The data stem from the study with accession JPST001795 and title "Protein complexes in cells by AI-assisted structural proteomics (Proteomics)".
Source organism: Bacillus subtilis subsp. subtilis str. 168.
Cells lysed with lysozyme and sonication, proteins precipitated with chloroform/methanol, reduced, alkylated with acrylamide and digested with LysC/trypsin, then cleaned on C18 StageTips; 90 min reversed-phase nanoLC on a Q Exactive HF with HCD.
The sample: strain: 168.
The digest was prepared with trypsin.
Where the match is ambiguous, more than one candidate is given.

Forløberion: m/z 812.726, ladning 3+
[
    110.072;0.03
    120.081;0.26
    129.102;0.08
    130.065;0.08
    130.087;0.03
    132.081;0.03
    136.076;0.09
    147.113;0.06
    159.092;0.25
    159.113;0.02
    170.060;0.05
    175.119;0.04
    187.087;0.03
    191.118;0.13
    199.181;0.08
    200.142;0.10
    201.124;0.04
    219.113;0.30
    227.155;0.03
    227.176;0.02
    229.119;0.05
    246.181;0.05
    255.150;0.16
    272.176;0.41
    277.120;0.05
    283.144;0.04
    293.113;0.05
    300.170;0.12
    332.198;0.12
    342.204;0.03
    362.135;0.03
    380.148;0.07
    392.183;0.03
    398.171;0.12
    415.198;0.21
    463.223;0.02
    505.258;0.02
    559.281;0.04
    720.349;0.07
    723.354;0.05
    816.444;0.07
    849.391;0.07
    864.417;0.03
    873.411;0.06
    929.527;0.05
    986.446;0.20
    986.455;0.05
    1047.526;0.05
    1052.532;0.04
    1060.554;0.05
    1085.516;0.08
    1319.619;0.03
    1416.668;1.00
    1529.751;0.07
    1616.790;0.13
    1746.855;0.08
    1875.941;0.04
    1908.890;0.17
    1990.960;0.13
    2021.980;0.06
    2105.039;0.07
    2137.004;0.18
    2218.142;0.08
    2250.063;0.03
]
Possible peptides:
1) WLDLYESLPSFVHESQAMQR (high)
Formula: C110H162N28O33S
Share of listed intensity explained: 62%
Cleavages seen: 15 of 19
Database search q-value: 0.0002
Taxon: Bacillus subtilis
Neutral mass: 2435.156 Da
Stretches of unproven order: S10-F11, S15-Q16, A17-Q19
What each peak is: 110.072 imm H | 120.081 imm F | 136.076 imm Y | 159.092 imm W | 175.119 y1 | 201.124 int SL | 229.119 int LD | 272.176 a2 | 293.113 int YE | 300.170 b2 | 342.204 int LDL | 362.135 int YES-H2O | 380.148 int YES | 392.183 int DLY | 415.198 b3 | 505.258 y4 | 720.349 y6 | 849.391 y7 | 864.417 y15-H2O++ | 873.411 y15++ | 986.446 y8 | 1085.516 y9 | 1319.619 y11 | 1416.668 y12 | 1529.751 y13 | 1616.790 y14 | 1908.890 y16 | 2021.980 y17 | 2137.004 y18 | 2250.063 y19